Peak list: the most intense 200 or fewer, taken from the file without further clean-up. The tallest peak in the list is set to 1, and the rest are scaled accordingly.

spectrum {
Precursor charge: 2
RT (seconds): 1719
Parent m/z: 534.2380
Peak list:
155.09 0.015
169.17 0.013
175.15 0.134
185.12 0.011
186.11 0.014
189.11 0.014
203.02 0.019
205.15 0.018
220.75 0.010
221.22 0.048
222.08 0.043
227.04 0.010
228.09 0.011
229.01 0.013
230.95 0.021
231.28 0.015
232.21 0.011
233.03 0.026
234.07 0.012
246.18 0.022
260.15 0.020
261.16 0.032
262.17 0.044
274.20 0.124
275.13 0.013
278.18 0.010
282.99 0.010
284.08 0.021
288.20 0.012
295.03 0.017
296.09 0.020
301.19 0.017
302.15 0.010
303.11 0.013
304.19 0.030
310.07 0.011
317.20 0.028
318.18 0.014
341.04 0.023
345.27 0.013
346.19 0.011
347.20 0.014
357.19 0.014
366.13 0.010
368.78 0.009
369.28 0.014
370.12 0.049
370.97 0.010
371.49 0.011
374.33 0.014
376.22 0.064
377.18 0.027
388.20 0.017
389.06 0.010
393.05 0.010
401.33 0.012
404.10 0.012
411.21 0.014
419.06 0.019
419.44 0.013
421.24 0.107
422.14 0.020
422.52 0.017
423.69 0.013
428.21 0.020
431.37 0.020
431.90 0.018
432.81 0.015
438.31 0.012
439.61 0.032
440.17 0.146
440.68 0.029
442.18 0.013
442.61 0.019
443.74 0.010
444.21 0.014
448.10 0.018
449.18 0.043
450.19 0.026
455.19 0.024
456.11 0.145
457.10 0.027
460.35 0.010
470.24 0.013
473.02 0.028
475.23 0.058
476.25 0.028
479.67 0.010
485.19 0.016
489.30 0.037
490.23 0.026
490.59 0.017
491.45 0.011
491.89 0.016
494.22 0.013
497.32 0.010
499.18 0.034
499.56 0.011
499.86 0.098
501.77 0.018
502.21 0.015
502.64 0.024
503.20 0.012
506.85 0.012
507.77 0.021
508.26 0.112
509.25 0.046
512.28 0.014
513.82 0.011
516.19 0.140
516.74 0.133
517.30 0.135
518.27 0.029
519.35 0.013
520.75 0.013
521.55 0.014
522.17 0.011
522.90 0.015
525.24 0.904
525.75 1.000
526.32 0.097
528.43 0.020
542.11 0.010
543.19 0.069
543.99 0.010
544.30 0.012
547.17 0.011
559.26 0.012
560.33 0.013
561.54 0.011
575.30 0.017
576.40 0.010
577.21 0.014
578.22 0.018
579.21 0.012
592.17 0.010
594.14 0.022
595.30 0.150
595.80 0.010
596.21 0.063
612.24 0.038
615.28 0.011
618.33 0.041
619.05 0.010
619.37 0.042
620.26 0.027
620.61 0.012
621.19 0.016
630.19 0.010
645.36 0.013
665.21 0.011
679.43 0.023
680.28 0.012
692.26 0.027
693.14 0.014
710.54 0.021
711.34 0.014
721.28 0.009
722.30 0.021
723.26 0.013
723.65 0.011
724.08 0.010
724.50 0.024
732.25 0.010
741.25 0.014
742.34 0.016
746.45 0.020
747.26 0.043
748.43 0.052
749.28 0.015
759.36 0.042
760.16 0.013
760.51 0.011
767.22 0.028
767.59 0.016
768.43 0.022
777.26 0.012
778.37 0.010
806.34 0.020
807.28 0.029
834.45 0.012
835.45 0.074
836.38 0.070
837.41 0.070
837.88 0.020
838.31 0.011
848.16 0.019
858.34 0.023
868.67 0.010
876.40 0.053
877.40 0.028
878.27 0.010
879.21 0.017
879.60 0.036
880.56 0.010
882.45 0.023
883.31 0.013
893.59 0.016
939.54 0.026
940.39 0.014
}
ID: QGDGDSSFVR
How sure: confident
PTMs: none
Formula: C43H66N14O18
Mass error: -6.1 ppm
Intensity explained: 28%
Bond coverage: 6 of 9
Protein match: Protein transport protein SEC24 (AB1Y20_007747, A0AB34ISS6)
Species: Prymnesium parvum
Observed mass: 1066.461 Da
Matched peaks:
| m/z | ion |
|---|---|
| 525.24 | prec-H2O++ |
| 595.30 | y5 |
| 456.11 | b5-NH3 |
| 175.15 | y1 |
| 274.20 | y2 |
| 508.26 | y4 |
| 421.24 | y3 |
| 543.19 | b6-NH3 |
| 876.40 | b9-NH3 |
| 509.25 | y4 M+1 |
| 877.40 | b9-NH3 M+1 |
| 457.10 | b5-NH3 M+1 |
| 455.19 | b5-H2O |
| 882.45 | y8 |
| 341.04 | b4-NH3 |
| 284.08 | b3-NH3 |
| 422.14 | y3 M+1 |
| 883.31 | y8 M+1 |

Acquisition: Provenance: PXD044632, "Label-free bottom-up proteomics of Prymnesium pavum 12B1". The material is from Prymnesium parvum. Experimental condition: strain: 12B1; material: lyophilized cell pellet; extract: tryptic peptides (urea/SDS lysate). Digestion of the proteins employed trypsin. Spectra were acquired by CID fragmentation; the instrument was Orbitrap Fusion. Expect fragment mass errors of up to 0.5 m/z.